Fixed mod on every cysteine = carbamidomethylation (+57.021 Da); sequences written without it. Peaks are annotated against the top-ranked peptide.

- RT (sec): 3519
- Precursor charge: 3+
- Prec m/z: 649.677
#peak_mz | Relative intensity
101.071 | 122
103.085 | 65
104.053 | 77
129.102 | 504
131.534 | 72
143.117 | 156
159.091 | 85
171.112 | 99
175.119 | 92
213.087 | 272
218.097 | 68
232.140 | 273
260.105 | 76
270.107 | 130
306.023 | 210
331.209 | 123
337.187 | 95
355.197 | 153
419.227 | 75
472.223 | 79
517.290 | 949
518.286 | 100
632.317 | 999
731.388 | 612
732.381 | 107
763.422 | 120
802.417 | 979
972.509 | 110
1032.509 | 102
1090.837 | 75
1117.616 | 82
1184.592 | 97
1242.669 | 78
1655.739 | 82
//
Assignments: 175.119 (y(1) +R); 232.140 (y(2) +G); 331.209 (y(3) +V); 517.290 (y(4) +W); 632.317 (y(5) +D); 731.388 (y(6) +V); 802.417 (y(7) +A); 972.509 (y(9) +GI); 1184.592 (y(11) +PD); 763.422 (b(6)); 1032.509 (b(9) +PDG); 143.117 (int GI-CO); 171.112 (int GI); 213.087 (int PD); 260.105 (int MQ); 270.107 (int PDG); 101.071 (imm Q); 104.053 (imm M); 159.091 (imm W)
Suggested sequence: LKYVMQPDGIAVDWVGR, 0.98
Molecular formula: C89H139N23O24S; Calculated monoisotopic mass: 1946.0084 Da; Explained intensity: 75%; Bonds covered: 10 of 16; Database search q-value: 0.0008; Protein match: Low-density lipoprotein receptor-related protein 2 (LRP2, P98164); Taxon: Homo sapiens

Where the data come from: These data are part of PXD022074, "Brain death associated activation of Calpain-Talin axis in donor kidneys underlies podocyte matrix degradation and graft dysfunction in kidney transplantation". Sampled organism(s): Homo sapiens. Sample conditions: run type: fraction series; material: kidney cortex biopsy, pooled; fraction: gel slice 01. Enzyme used for proteolysis: trypsin. Mass spectrometer used: Q Exactive HF.